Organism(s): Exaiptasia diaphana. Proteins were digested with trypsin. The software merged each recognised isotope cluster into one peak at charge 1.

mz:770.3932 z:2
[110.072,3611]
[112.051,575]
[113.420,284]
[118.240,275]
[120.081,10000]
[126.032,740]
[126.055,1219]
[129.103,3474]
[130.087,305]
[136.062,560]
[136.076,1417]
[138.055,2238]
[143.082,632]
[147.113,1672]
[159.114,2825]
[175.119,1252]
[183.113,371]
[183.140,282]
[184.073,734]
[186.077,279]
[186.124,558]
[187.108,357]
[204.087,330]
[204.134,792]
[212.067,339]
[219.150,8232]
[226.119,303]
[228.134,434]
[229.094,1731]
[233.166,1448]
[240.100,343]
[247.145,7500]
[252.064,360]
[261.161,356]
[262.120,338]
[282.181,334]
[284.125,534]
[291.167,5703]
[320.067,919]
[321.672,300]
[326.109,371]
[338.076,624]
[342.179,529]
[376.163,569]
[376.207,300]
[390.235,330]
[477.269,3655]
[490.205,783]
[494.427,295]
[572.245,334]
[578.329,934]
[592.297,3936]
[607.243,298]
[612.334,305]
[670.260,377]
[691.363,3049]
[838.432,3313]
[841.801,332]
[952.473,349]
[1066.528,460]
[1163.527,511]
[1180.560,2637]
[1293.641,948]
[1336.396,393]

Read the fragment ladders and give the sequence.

Charge 2+ and m/z 770.3932 put the neutral mass of the precursor at 1538.772 Da.

From the C-terminus, the y series, with water plus one proton (19.018) as its origin:
y1 147.113: +128.095 = K
y2 204.134: +57.021 = G
y3 291.167: +87.033 = S
y4 390.235: +99.068 = V
y5 477.269: +87.034 = S
y6 592.297: +115.028 = D
y7 691.363: +99.066 = V
y8 838.432: +147.069 = F
y9 952.473: +114.041 = N
y10 1066.528: +114.055 = N
y11 1180.560: +114.032 = N
y12 1293.641: +113.081 = L/I
Interval from the last y ion to the full peptide (MH+): 246.14 = possibly F + V (order not shown)

Result: <gap 246.14>LNNNFVDSVSGK, incomplete where a mass is shown. Any L could be I.

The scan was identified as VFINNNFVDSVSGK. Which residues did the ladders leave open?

VF accounts for the 246.14 gap (calc. 246.137).
Whole peptide: calculated 1538.773 Da, measured 1538.772.

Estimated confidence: very strong
Identified fragments: 147.113 [y1]; 204.134 [y2]; 291.167 [y3]; 390.235 [y4]; 477.269 [y5]; 592.297 [y6]; 691.363 [y7]; 838.432 [y8]; 952.473 [y9]; 1066.528 [y10]; 1180.560 [y11]; 1293.641 [y12]; 247.145 [b2]; 129.103 [y1-H2O]; 130.087 [y1-NH3]; 186.124 [y2-H2O]; 187.108 [y2-NH3]; 1163.527 [y11-NH3]; 219.150 [a2]; 228.134 [internal-IN]; 229.094 [internal-NN]; 233.166 [internal-FI-CO]; 261.161 [internal-FI]; 262.120 [internal-NF]; 342.179 [internal-INN]; 376.163 [internal-NNF]; 490.205 [internal-NNNF]; 120.081 [immonium F]